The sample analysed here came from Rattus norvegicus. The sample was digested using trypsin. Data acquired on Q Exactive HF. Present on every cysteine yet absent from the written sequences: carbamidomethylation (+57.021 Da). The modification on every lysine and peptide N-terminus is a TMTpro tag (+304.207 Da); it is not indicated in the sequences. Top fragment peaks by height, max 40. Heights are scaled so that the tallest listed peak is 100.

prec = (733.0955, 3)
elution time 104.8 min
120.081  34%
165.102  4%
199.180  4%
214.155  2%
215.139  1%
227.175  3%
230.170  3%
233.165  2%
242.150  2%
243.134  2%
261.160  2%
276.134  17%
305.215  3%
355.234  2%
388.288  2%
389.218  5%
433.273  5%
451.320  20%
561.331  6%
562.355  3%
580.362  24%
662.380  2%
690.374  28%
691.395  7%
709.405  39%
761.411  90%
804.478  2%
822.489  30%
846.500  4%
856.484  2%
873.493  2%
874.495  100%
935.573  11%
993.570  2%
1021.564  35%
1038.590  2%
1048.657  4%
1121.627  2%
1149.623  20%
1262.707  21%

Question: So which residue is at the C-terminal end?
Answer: K = lysine.

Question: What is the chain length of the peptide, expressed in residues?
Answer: Residue count: 13.

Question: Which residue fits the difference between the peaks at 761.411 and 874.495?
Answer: The difference is 113.084, which corresponds to leucine or isoleucine (L/I), residue mass 113.084.

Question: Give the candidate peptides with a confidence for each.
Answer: {"QQEALFQLLIEEK": "99%"}

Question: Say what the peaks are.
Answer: b5+ (874.495) | b4+ (761.411) | y3+ (709.405) | b6+ (1021.564) | imm(F) (120.081) | y4+ (822.489) | b3+ (690.374) | y2+ (580.362) | b8+ (1262.707) | y1+ (451.320) | b7+ (1149.623) | int(FQ) (276.134) | y5+ (935.573) | y3-H2O+ (691.395) | b2+ (561.331) | int(LFQ) (389.218) | b1+ (433.273) | a5+ (846.500) | int(LL-CO) (199.180) | y6+ (1048.657) | y2-H2O+ (562.355) | whole tag (305.215) | int(LL) (227.175) | a6+ (993.570) | int(LF) (261.160) | int(QL) (242.150) | int(LF-CO) (233.165) | a3+ (662.380) | int(QL-CO) (214.155) | y4-H2O+ (804.478) | b5-H2O+ (856.484) | int(IE) (243.134) | a7+ (1121.627) | int(QLL) (355.234) | int(IE-CO) (215.139)

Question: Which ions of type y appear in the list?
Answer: y1, y2, y3, y4, y5 and y6.

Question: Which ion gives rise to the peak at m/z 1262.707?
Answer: The peak at m/z 1262.707 is b8+: the first 8 residues (QQEALFQL), charge 1+.

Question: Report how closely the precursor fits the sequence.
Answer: The computed m/z is 733.0956; the error is therefore -0.2 ppm.